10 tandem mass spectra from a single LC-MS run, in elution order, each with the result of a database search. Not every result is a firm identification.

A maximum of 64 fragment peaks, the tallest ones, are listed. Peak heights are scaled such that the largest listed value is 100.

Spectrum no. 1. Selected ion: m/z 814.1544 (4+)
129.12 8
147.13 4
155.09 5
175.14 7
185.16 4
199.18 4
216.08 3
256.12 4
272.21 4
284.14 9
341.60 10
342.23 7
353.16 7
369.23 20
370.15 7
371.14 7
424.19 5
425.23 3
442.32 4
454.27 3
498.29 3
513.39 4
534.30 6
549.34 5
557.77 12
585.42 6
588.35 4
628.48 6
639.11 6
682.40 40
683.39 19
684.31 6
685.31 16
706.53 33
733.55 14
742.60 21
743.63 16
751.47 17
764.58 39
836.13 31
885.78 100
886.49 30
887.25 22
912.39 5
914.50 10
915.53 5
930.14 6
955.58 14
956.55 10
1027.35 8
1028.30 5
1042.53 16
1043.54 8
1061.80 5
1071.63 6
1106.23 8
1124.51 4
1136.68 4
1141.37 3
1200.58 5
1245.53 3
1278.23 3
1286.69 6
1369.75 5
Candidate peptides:
#1 GSAEGPPKRPGGPSPLNAVPGESASGSEPSEPPR selected as M+1 [90%]
Bond coverage: 13 of 33; Protein match: Protein PRRC2A (Prrc2a, Q7TSC1); Protein positions: 1674-1707; Order not shown by the fragments: G1-A3, E4-P7, K8-A18, P20-E22, S23-A24, G26-E28
Labelled peaks: 885.78: b19++ | 682.40: y6+ | 706.53: b8-H2O+ | 836.13: b18++ | 886.49: y27+++ | 742.60: y15++ | 369.23: y3+ | 683.39: y6+ isotope | 685.31: b22+++ | 1042.53: y10+ | 955.58: y9+ | 341.60: y6++ | 956.55: y9+ isotope | 1027.35: b22++ | 1106.23: b24++ | 1043.54: y10+ isotope | 175.14: y1+ | 370.15: y3+ isotope | 585.42: y5+ | 1200.58: y12+ | 272.21: y2+ | 185.16: y3++ | 216.08: b3+ | 498.29: y4+

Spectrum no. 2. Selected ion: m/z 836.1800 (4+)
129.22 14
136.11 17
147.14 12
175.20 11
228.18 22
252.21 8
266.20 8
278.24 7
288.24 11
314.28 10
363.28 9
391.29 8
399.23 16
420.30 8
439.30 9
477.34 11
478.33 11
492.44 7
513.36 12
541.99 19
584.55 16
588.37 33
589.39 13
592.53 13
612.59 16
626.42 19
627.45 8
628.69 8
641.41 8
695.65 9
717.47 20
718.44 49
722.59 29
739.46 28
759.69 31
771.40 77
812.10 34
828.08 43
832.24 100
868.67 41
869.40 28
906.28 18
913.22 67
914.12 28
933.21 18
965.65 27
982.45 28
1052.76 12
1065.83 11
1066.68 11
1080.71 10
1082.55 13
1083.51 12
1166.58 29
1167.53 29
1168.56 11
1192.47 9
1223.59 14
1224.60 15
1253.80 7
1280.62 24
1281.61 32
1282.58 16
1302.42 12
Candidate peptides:
#1 FNHNLLPSETVHKPELSSKTPTS[Phospho]PKTLMK [90%]
#2 FNHNLLPSETVHKPELSSKTPT[Phospho]SPKTLMK [5%]
Same sequence; the site is what is uncertain.
Bond coverage: 14 of 28; Protein match: Tight junction protein 1 (Tjp1, P39447); Protein positions: 1545-1573; Order not shown by the fragments: F1-H3, P7-E9, T10-H12, P14-K19, P21-S23, P24-K25
Labelled peaks (top candidate): 913.22: y16++ | 868.67: y23+++ | 812.10: prec-H3PO4++++ | 759.69: b13++ | 1166.58: y10-NH3+ | 739.46: b6+ | 717.47: y6+ | 626.42: b5+ | 541.99: y9++ | 399.23: b3+ | 129.22: y1-H2O+ | 592.53: y10++ | 1082.55: y9+ | 513.36: b4+ | 147.14: y1+ | 1052.76: b9+ | 1302.42: y23++ | 695.65: b12++ | 627.45: b5+ isotope | 391.29: y3+ | 278.24: y2+ | 492.44: y4+

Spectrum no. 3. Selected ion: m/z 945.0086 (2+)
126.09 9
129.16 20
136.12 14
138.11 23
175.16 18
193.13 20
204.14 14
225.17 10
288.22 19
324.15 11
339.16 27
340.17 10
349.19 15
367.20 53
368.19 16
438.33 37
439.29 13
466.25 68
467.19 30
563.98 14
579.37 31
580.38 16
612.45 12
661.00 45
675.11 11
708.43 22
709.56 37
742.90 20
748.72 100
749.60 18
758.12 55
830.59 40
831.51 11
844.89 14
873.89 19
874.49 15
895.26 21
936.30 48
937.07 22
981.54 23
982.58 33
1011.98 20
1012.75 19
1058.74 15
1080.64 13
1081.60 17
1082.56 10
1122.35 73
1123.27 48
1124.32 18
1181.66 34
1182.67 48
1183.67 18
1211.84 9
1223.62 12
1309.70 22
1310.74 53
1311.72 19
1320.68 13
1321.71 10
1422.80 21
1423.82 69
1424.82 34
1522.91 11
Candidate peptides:
#1 AASHVLQTVWSYKELR selected as M+1 [80%]
#2 AASHVLQ[Deamidated]TVWSYKELR [20%]
Either deamidation, or the instrument picked a heavier isotope.
Protein match: Splicing regulator ARVCF (Arvcf, P98203); Protein positions: 822-837
Labelled peaks (top candidate): 466.25: b5+ | 367.20: b4+ | 1181.66: y9+ | 579.37: b6+ | 339.16: a4+ | 981.54: y7+ | 1309.70: y10+ | 708.43: y5+ | 1422.80: y11+ | 288.22: y2+ | 175.16: y1+ | 368.19: b4+ isotope | 349.19: b4-H2O+ | 136.12: imm(Y) | 1080.64: y8+ | 126.09: b2-NH3+

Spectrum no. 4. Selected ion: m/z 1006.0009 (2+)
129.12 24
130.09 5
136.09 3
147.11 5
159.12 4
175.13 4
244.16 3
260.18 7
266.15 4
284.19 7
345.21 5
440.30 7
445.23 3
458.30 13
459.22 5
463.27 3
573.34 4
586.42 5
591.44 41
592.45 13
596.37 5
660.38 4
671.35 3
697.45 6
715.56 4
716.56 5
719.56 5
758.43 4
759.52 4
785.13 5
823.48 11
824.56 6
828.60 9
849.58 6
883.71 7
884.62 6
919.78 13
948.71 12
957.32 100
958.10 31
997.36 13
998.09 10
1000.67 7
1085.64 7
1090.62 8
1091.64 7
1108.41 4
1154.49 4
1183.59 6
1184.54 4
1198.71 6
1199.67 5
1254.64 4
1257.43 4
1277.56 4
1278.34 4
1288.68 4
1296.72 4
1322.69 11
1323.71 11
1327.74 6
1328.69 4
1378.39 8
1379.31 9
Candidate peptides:
#1 SEKLKELFDYS[Phospho]PPLHK [98%]
Bond coverage: 10 of 15; Protein match: Bcl-2-associated transcription factor 1 (Bclaf1, Q8K019); Protein positions: 500-515; Order not shown by the fragments: S1-K3, F8-D9, P12-L14
Labelled peaks: 957.32: prec-H3PO4++ | 591.44: y5+ | 129.12: y1-H2O+ | 997.36: prec-H2O++ | 458.30: b4+ | 1322.69: b11-H3PO4+ | 1323.71: b11-H3PO4+ isotope | 823.48: y7-H3PO4+ | 828.60: b7+ | 1090.62: b9+ | 440.30: b4-H2O+ | 284.19: y2+ | 1085.64: y9-H3PO4+ | 1091.64: b9+ isotope | 824.56: y7-H3PO4+ isotope | 697.45: b6-H2O+ | 1183.59: y9+ | 1198.71: y10-H3PO4+ | 1327.74: y11-H3PO4+ | 147.11: y1+ | 1199.67: y10-H3PO4+ isotope | 785.13: y13-H3PO4++ | 345.21: b3+ | 586.42: b5+ | 459.22: b4+ isotope | 1296.72: y10+ | 266.15: y2-H2O+ | 1184.54: y9+ isotope | 1328.69: y11-H3PO4+ isotope | 715.56: b6+ | 758.43: y6+ | 573.34: y5-H2O+ | 660.38: y6-H3PO4+ | 136.09: imm(Y)

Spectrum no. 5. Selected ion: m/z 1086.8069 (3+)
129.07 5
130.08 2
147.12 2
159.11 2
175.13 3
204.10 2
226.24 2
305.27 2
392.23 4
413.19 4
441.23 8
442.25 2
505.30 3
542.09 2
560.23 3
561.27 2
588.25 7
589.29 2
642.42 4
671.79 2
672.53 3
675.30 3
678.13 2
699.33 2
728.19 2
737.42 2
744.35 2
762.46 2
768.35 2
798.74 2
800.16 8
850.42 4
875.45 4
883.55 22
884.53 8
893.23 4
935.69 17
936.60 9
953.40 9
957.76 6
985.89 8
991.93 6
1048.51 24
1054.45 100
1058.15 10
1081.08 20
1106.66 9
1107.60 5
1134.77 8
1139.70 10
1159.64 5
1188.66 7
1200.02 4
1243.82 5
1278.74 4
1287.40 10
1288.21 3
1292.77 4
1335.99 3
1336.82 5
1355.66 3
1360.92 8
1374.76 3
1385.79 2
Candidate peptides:
#1 TSDHFSSMGS[Phospho]IDSLDHSSQLYPSGHLSSAK [60%]
#2 TSDHFSSMGSIDS[Phospho]LDHSSQLYPSGHLSSAK [20%]
#3 TSDHFSSMGSIDSLDHS[Phospho]SQLYPSGHLSSAK [5%]
Same sequence; the site is what is uncertain.
Protein match: Protein Shroom2 (Shroom2, A2ALU4); Protein positions: 168-197
Labelled peaks (top candidate): 1054.45: prec-H3PO4+++ | 883.55: y9+ | 1081.08: prec-H2O+++ | 1139.70: b21-H3PO4++ | 1058.15: b20-H3PO4++ | 1287.40: y25-H3PO4++ | 1360.92: y26-H3PO4++ | 884.53: y9+ isotope | 985.89: y27+++ or b27+++ | 800.16: y15++ | 441.23: b4+ | 1134.77: y22-H3PO4++ | 588.25: b5+ | 1243.82: y24-H3PO4++ | 1159.64: y11+ | 129.07: y1-H2O+ | 875.45: b8-H2O+ | 893.23: b8+ | 392.23: y4+ | 850.42: b16-H3PO4++ | 413.19: a4+ | 1200.02: y23-H3PO4++ | 1292.77: y24++ | 642.42: y6+ | 560.23: a5+ | 505.30: y5+ | 675.30: b6+ | 1374.76: y13+ | 762.46: b7+ | 744.35: b7-H2O+ | 305.27: y3+ | 699.33: y7+ | 768.35: y8-H2O+ | 147.12: y1+ | 589.29: b5+ isotope

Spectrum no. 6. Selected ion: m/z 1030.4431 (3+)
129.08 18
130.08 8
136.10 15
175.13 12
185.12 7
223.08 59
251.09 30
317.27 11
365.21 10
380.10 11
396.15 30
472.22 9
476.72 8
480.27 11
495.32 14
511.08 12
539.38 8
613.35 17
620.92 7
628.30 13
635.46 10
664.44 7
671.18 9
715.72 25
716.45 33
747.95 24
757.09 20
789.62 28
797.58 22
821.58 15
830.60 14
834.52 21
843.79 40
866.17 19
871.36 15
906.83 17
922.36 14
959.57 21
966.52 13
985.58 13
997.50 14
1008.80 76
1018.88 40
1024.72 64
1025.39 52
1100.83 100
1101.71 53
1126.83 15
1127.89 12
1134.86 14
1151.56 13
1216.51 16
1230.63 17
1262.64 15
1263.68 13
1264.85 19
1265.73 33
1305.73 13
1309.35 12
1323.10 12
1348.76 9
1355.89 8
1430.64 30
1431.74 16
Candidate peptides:
#1 SYEDPYC[Dioxidation]DDRVHFPASTDYSTQYGLK [35%]
Labelled peaks: 1100.83: y19++ | 1008.80: b17++ | 1024.72: prec-H2O+++ | 223.08: a2+ | 251.09: b2+ | 1430.64: y13+ | 789.62: y14++ | 715.72: y13++ | 959.57: y8+ | 757.09: b12++ | 129.08: y1-H2O+ | 1431.74: y13+ isotope | 1262.64: y11+ | 136.10: imm(Y) | 495.32: b4+ | 830.60: b13++ | 985.58: y17++ | 1263.68: y11+ isotope | 1305.73: b22++ | 380.10: b3+ | 480.27: y4+ | 317.27: y3+ | 1355.89: y23++

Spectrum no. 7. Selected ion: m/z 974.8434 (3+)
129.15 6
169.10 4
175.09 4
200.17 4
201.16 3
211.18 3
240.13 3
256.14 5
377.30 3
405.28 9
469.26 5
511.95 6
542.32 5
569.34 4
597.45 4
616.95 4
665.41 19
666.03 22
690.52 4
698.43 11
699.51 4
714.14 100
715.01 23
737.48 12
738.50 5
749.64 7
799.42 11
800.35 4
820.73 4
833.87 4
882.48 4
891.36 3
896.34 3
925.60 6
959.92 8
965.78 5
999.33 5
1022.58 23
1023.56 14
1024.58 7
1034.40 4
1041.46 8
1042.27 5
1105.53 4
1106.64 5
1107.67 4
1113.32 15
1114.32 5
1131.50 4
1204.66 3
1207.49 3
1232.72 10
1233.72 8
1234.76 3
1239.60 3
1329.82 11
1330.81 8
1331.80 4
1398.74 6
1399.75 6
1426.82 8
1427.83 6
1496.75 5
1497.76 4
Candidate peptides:
#1 TKPSNGLPPS[Phospho]PTPAAPPPLPSTPAPPVTR [60%]
#2 TKPSNGLPPSPT[Phospho]PAAPPPLPSTPAPPVTR [10%]
Same sequence; the site is what is uncertain.
Labelled peaks (top candidate): 714.14: y14++ | 1022.58: y10+ | 665.41: y13++ | 1113.32: y22++ | 1023.56: y10+ isotope | 737.48: y7+ | 698.43: b7+ | 1329.82: y13+ | 1232.72: y12+ | 1330.81: y13+ isotope | 1041.46: b10-H2O+ | 1233.72: y12+ isotope | 1426.82: y14+ | 749.64: y15++ | 511.95: y10++ | 925.60: y9+ | 1427.83: y14+ isotope | 1398.74: b15-H3PO4+ | 1399.75: b15-H3PO4+ isotope | 738.50: y7+ isotope | 1496.75: b15+ | 1042.27: b10-H2O+ isotope | 616.95: y12++ | 699.51: b7+ isotope | 569.34: y5+ | 175.09: y1+ | 1239.60: b12-H2O+

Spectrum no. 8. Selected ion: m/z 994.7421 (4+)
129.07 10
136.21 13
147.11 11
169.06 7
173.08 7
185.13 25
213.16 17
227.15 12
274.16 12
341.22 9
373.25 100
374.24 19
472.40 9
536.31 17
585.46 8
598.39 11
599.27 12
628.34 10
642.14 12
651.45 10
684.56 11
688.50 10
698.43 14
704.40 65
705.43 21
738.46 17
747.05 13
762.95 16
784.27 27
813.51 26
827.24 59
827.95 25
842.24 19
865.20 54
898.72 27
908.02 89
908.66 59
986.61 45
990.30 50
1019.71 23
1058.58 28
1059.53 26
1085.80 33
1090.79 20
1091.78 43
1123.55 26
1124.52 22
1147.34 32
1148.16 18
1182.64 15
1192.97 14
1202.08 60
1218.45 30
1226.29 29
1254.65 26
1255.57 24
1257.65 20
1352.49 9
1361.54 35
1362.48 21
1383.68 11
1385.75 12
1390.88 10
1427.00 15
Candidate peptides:
#1 LVQQLRAEKESLESALMGTHQ[Deamidated]ELEMFGSQPAYPEK [55%]
#2 LVQQLRAEKESLESALMGTHQELEMFGSQ[Deamidated]PAYPEK [20%]
#3 LVQQLRAEKESLESALMGTHQELEMFGSQPAYPEK selected as M+1 [10%]
Protein match: Pleckstrin homology domain-containing family A member 6 (Plekha6, Q7TQG1); Protein positions: 624-658
Labelled peaks (top candidate): 373.25: y3+ | 704.40: y6+ | 1202.08: b32+++ | 865.20: b23+++ | 990.30: prec-H2O++++ | 1361.54: b24++ | 1147.34: y20++ | 898.72: b16++ | 813.51: y14++ | 1254.65: y11+ | 1123.55: y10+ | 185.13: a2+ | 1255.57: y11+ isotope | 1124.52: y10+ isotope | 705.43: y6+ isotope | 374.24: y3+ isotope | 842.24: b15++ | 536.31: y4+ | 738.46: b6+ | 213.16: b2+ | 762.95: b13++ | 698.43: b12++ | 136.21: imm(Y) | 642.14: b11++ | 1383.68: y12+ | 147.11: y1+ | 598.39: b10++ | 129.07: y1-H2O+ | 341.22: b3+

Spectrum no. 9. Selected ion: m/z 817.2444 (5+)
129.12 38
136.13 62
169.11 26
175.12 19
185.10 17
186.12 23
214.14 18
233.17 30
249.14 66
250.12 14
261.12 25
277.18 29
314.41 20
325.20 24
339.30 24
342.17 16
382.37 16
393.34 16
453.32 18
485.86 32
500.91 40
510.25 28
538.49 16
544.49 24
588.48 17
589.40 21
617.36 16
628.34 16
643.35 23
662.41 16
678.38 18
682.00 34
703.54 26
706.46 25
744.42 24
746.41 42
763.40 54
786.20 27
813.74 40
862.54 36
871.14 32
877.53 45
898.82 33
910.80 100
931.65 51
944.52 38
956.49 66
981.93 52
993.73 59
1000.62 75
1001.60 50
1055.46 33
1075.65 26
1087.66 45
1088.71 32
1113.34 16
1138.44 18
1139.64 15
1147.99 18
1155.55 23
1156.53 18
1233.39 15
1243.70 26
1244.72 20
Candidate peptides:
#1 YIPVQQGPVGVNVTYGGDHIPKSPFSVGVSPSLDLSKIK selected as M+2 [90%]
Bond coverage: 11 of 38; Protein match: Filamin-A (Flna, Q8BTM8); Protein positions: 937-975; Order not shown by the fragments: Y1-I2, P3-V11, N12-V13, T14-Y15, G16-D18, H19-I20, P21-V27, G28-V29, P31-L33, L35-K39
Labelled peaks: 910.80: y26+++ | 1000.62: y9+ | 249.14: a2+ | 136.13: imm(Y) | 993.73: y19++ | 981.93: y28+++ | 1001.60: y9+ isotope | 1087.66: y10+ | 746.41: y21+++ | 500.91: y9++ | 129.12: y1-H2O+ | 1088.71: y10+ isotope | 277.18: b2+ | 1243.70: y12+ | 703.54: y6+ | 544.49: y10++ | 1244.72: y12+ isotope | 1138.44: b11+ | 588.48: y5+ | 1139.64: b11+ isotope | 1233.39: y24++

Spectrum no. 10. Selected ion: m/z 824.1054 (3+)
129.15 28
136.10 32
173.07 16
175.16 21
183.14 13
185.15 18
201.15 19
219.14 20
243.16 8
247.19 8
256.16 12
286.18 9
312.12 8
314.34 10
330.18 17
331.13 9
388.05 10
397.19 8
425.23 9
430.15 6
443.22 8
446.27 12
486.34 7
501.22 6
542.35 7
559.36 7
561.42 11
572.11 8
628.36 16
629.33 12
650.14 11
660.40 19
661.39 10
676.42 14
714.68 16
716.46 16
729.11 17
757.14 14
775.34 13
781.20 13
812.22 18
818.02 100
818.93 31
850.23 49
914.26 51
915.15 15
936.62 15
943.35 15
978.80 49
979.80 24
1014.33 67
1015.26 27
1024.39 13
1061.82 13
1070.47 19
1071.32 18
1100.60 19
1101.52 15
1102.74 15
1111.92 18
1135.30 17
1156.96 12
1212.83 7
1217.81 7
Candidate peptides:
#1 EAELAEKNQALQELISELERR selected as M+1 [98%]
Bond coverage: 8 of 20; Protein match: E3 ubiquitin-protein ligase TRIM21 (Trim21, Q62191); Protein positions: 219-239; Order not shown by the fragments: E1-A2, N8-Q9, A10-R20
Labelled peaks: 818.02: prec-H2O+++ | 1014.33: y17++ | 914.26: y15++ | 978.80: y16++ | 850.23: y14++ | 175.16: y1+ | 201.15: b2+ | 1070.47: b19++ or y18++ | 1135.30: y19++ | 330.18: b3+ | 729.11: y12++ | 173.07: a2+ | 183.14: b2-H2O+ | 425.23: b4-H2O+ or y10+++ | 312.12: b3-H2O+

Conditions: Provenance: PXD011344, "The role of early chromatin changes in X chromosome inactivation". Source organism: Mus musculus. Conditions of this sample: strain: TX1072 female embryonic stem cell line or derived clone; material: embryonic stem cell nuclear extract; extract: anti-FLAG immunoprecipitation, on-bead digest. Digestion enzyme: trypsin. The fragmentation method was HCD, and the measurements were made on Orbitrap Fusion. Fragment tolerance: 0.5 m/z.